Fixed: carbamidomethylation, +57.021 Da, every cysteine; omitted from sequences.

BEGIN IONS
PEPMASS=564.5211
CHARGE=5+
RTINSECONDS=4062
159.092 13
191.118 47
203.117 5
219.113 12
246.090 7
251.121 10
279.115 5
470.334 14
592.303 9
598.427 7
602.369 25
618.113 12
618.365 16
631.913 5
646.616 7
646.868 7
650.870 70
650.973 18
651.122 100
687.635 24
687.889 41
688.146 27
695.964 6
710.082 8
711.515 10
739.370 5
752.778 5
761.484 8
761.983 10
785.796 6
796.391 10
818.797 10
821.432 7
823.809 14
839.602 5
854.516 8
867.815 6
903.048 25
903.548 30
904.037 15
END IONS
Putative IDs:
1. AFMNVKHWPWMKLYFKIKPLLK | confident
Modified residues: none
Elemental formula: C141H212N32O25S2
Monoisotopic mass: 2817.5743 Da
Mass error: -1.8 ppm
Matched intensity: 38%
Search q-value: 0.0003
Neutral mass: 2817.569 Da
Residues the ladder does not order: A1-F2, H7-W8, L13-F15, P19-K22
Peak annotations:
- 470.334: y_4
- 598.427: y_5
- 711.515: y_6
- 839.602: y_7
- 631.913: y_10^2
- 695.964: y_11^2
- 761.484: y_12^2
- 854.516: y_13^2
- 903.048: y_14^2
- 602.369: y_14^3
- 710.082: y_16^3
- 752.778: y_17^3
- 785.796: y_18^3
- 823.809: y_19^3
- 219.113: b_2
- 191.118: a_2
- 159.092: imm W
- 761.983: y_12^2+i
- 903.548: y_14^2+i

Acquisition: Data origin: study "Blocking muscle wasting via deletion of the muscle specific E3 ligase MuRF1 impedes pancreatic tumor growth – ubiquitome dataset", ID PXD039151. Organism(s): Mus musculus. Tibialis anterior muscles pooled per group (3-6 mice), proteins extracted and trypsin digested, diGly (K-ε-GG) peptides enriched with the PTMScan Ubiquitin Remnant Motif kit, LC-MS/MS on Orbitrap Fusion Lumos. Sample conditions: material: tibialis anterior muscle (pooled); extract: diGly (K-ε-GG) ubiquitin remnant peptide enrichment. The digestion used trypsin. Tandem mass spectra were obtained on Orbitrap Fusion Lumos by means of HCD fragmentation.